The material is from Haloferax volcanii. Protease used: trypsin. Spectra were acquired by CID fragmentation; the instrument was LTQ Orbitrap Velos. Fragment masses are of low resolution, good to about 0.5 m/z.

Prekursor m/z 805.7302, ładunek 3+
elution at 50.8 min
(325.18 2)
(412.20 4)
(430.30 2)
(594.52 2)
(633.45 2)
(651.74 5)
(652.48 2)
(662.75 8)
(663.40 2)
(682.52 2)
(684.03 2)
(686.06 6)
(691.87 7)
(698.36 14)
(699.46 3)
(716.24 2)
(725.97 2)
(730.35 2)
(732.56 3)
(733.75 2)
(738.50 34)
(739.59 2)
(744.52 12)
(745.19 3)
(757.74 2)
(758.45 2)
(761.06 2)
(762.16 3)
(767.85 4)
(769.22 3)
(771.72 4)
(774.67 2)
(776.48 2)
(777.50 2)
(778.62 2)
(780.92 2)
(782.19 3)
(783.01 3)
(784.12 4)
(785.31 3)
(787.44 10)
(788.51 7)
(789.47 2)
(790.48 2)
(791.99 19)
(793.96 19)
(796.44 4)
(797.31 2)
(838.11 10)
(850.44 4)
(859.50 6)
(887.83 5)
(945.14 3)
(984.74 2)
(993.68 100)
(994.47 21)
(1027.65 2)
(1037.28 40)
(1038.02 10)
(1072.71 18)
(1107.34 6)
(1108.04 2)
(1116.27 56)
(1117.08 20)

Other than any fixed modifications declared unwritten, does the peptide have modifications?
Negative.

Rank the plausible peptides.
ALSASPDVAEGDDRFSVPEPTVR - 99%

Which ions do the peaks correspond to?
b4-18 325.18, b5-18 412.20, b5 430.30, y6 698.36, y6 iso1 699.46, y21^3 744.52, y15^2 838.11, b17^2 859.50, y17^2 945.14, y18^2 993.68, y19^2 1037.28, y20^2 1072.71, y21^2 1116.27

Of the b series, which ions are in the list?
b5 and b17.

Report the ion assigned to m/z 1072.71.
m/z 1072.71, ion y20^2, the last 20 residues (ASPDVAEGDDRFSVPEPTVR), charge 2+.

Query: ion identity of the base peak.
m/z 993.68 corresponds to y18^2, i.e. the last 18 residues (PDVAEGDDRFSVPEPTVR), charge 2+.